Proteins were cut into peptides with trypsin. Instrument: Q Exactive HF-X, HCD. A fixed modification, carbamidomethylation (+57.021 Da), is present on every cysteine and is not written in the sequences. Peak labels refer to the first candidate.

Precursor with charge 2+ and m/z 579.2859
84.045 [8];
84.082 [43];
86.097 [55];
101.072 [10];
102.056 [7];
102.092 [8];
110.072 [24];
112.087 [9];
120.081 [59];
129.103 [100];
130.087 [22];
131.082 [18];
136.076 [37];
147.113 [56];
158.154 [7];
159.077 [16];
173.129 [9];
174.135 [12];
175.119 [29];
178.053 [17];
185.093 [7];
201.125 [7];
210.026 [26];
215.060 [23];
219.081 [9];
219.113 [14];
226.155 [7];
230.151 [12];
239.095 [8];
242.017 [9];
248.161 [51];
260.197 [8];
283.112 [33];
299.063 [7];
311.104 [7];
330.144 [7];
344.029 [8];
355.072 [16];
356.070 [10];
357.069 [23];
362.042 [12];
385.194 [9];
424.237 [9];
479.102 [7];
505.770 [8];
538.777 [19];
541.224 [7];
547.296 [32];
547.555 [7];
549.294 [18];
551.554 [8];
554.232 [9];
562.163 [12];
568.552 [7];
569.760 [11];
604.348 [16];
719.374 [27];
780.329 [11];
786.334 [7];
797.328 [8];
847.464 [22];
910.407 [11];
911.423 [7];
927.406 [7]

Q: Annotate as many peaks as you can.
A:
84.082 → immonium K-NH3
86.097 → immonium L/I
129.103 → y1-H2O
130.087 → y1-NH3
136.076 → immonium Y
147.113 → y1
201.125 → y4-NH3(2+)
230.151 → y2-H2O
248.161 → y2
283.112 → a2
311.104 → b2
424.237 → y7(2+)
505.770 → y8(2+)
554.232 → b4
604.348 → y5
719.374 → y6
797.328 → b6
847.464 → y7
910.407 → b7

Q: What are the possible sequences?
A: {"M(+15.99)YKDWGITK": "secure, 99%"}

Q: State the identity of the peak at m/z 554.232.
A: It is b4 at m/z 554.232: the first 4 residues (MYKD), charge 1+.

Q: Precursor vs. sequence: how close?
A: The calculated m/z comes out at 579.2866, for an error of -1.2 ppm.

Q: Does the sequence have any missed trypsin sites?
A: Yes: after K3 (1 in all).

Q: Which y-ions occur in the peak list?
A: y1, y2, y5, y6, y7 and y8.